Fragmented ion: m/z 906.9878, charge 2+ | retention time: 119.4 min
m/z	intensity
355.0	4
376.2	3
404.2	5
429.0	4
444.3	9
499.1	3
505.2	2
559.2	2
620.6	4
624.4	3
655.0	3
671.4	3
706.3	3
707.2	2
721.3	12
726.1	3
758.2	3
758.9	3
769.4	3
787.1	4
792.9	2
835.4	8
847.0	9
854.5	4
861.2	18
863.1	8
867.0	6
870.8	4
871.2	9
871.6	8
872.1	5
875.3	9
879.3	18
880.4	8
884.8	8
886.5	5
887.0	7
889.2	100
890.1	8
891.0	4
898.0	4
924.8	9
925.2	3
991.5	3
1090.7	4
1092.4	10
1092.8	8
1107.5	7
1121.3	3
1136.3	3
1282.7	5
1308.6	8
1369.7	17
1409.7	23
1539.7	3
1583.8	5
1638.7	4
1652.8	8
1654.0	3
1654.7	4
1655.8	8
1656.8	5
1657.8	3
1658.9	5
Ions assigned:
444.3,y4
559.2,y5 +D
706.3,y6 +F
835.4,y7 +E
991.5,y9 +GV
1092.4,y10 +T
1308.6,y12 +TD
655.0,y12++
1409.7,y13 +T
404.2,b1 +[TMTpro]-V
505.2,b2 +T
721.3,b4 +TD
879.3,b6 +TG
1107.5,b8 +VE
1369.7,b10 +FD
1539.7,b12 +AV
1638.7,b13 +V
861.2,b6-H2O
376.2,a1
898.0,parent-H2O++
880.4,b6 M+1
Candidate: [TMTpro]-VTTDTGVEFDAVVR (prob. 99%)
Modified residues: a TMTpro tag on the N-terminus
Formula: C73[13C]7H130N18[15N]2O27
Precursor error: +1.1 ppm
Intensity explained: 36%
Backbone bonds with an ion: 11 of 13
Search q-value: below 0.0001

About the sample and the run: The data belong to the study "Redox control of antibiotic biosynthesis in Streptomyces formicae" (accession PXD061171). The sample analysed here came from Streptomyces formicae. Conditions of this sample: material: whole-cell biomass; medium: SFM agar; time: 5 days growth. Proteins were proteolysed with trypsin. Spectra from Orbitrap Eclipse, fragmentation method CID. The fragment scans are low resolution (about ±0.5 m/z).